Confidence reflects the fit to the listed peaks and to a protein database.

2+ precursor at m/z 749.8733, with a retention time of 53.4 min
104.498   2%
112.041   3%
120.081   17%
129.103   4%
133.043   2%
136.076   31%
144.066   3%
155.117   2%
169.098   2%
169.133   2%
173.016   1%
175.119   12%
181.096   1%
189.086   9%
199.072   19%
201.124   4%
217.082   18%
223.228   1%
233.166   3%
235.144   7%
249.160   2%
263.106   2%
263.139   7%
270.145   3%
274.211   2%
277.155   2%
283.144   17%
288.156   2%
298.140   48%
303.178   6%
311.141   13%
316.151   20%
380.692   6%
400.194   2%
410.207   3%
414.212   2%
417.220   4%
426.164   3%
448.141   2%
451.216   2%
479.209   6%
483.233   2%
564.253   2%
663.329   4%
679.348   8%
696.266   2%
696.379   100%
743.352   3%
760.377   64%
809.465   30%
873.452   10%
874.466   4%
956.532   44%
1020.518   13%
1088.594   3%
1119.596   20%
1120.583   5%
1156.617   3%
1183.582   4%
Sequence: DTVYFLPVM[Oxidation]NQR - confident, 99%
Error: +2.3 ppm
Protein match: Outer membrane protein beta-barrel domain-containing protein (TPE_2783, S5ZXK8)
Neutral mass: 1497.732 Da
Order not fixed by the main ion series: D1-T2
Fragment annotation: 696.379 y6-CH4SO | 760.377 y6 | 298.140 b3-H2O | 956.532 y8-CH4SO | 136.076 Y immonium | 809.465 y7-CH4SO | 1119.596 y9-CH4SO | 316.151 b3 | 199.072 b2-H2O | 217.082 b2 | 283.144 internal-YF-CO | 120.081 F immonium | 1020.518 y8 | 311.141 internal-YF | 175.119 y1 | 873.452 y7 | 189.086 a2 | 235.144 internal-VY-CO | 263.139 internal-VY | 380.692 y6++ | 303.178 y2 | 479.209 b4 | 201.124 internal-TV | 417.220 y3 | 663.329 y5 | 1183.582 y9 | 743.352 y6-NH3 | 410.207 internal-VYF | 564.253 y4 | 400.194 y3-NH3 | 451.216 a4 | 288.156 a3

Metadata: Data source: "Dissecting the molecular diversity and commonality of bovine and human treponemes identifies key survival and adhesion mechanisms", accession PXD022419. Recorded for this sample: organism: Treponema pedis; material: cell pellet. The protease here was trypsin. Spectrometer: Q Exactive.